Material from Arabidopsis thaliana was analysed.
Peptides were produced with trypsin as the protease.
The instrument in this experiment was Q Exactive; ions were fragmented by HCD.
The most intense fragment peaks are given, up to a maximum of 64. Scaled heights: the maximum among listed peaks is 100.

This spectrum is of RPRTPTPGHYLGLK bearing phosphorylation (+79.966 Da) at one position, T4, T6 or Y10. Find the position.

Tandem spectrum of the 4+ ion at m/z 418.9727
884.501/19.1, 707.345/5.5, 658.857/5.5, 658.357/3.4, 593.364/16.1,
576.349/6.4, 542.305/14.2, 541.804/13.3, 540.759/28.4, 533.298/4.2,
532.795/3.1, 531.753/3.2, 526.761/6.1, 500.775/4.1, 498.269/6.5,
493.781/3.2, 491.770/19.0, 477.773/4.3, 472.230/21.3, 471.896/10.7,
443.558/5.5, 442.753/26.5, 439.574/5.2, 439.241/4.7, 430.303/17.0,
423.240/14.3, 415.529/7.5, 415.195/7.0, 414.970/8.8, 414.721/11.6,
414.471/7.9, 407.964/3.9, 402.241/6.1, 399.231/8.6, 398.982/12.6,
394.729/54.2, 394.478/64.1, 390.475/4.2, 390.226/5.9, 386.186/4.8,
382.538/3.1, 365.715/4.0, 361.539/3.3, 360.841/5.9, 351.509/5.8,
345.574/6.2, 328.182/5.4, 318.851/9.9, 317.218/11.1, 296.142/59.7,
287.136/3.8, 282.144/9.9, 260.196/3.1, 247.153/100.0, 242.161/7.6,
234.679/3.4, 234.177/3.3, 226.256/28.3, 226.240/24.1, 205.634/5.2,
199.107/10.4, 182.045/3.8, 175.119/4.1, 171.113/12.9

The modification resides on T4; written in full, RPRT(ph)PTPGHYLGLK. Checked against b4^2+ at 296.142, y10^3+ at 361.539 and y10^2+ at 541.804: T4 fits, no fit for T6. b4^2+ at 296.142, y8^2+ at 442.753 and b9^2+ at 540.759 will fit T4 but will not fit Y10.

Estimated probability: 95%
What each peak is: 171.113 internal LG, 199.107 internal PT, 205.634 b3^2+, 247.153 b4-H3PO4^2+, 260.196 y2, 287.136 b4-H2O^2+, 296.142 b4^2+, 317.218 y3, 360.841 b9^3+, 361.539 y10^3+, 365.715 y6^2+, 386.186 b6-H2O^2+, 394.478 p-H3PO4^4+, 394.729 b7-H3PO4^2+, 414.471 p-H2O^4+, 414.721 p-NH3^4+, 414.970 p-NH3^4+ M+1, 415.195 b10^3+, 415.529 b10^3+ M+1, 423.240 b8-H3PO4^2+, 430.303 y4, 442.753 y8^2+, 471.896 b12^3+, 472.230 b8^2+, 491.770 b9-H3PO4^2+, 531.753 b9-H2O^2+, 532.795 y10-H2O^2+, 540.759 b9^2+, 541.804 y10^2+, 542.305 y10^2+ M+1, 593.364 y5, 658.357 b12-H3PO4^2+, 707.345 b12^2+, 884.501 y8